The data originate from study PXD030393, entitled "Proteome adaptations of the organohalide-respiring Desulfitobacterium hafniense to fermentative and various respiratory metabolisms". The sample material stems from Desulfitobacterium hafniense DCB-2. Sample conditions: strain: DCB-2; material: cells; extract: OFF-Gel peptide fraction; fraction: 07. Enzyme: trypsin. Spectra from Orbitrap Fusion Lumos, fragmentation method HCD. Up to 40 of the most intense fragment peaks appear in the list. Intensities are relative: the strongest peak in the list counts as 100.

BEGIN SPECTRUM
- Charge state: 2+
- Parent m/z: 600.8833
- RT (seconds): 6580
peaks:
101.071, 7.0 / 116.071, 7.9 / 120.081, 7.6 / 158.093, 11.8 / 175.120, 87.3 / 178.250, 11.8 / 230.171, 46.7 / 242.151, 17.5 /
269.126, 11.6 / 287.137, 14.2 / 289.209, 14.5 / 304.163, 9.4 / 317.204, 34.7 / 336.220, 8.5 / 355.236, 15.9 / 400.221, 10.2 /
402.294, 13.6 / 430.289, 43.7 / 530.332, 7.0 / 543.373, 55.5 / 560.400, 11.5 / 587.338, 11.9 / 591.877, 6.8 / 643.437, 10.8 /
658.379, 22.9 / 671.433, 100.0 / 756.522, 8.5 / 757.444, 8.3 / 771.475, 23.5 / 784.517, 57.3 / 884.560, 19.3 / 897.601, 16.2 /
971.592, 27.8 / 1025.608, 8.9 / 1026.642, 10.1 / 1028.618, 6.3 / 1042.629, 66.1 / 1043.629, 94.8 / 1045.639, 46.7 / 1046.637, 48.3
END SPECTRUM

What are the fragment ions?
175.120 y1 +R, 304.163 y2 +E, 530.332 y4 +LL, 771.475 y6 +LQ, 884.560 y7 +I, 317.204 b1 +(tmt)-S, 430.289 b2 +I, 543.373 b3 +L, 671.433 b4 +Q, 784.517 b5 +L, 897.601 b6 +L, 1026.642 b7 +E, 158.093 y1-17, 287.137 y2-17, 400.221 y3-17, 289.209 a1, 402.294 a2, 643.437 a4, 756.522 a5, 591.877 precursor-18^2+, 242.151 int. LQ, 355.236 int. ILQ, 101.071 imm Q, 230.171 tag ion

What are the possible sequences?
  (tmt)-SILQLLER, 0.99

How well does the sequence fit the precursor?
Since the calculated m/z is 600.8793, the error works out to +6.6 ppm.

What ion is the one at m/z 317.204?
What appears at m/z 317.204 is b1, namely the first residue (S), charge 1+.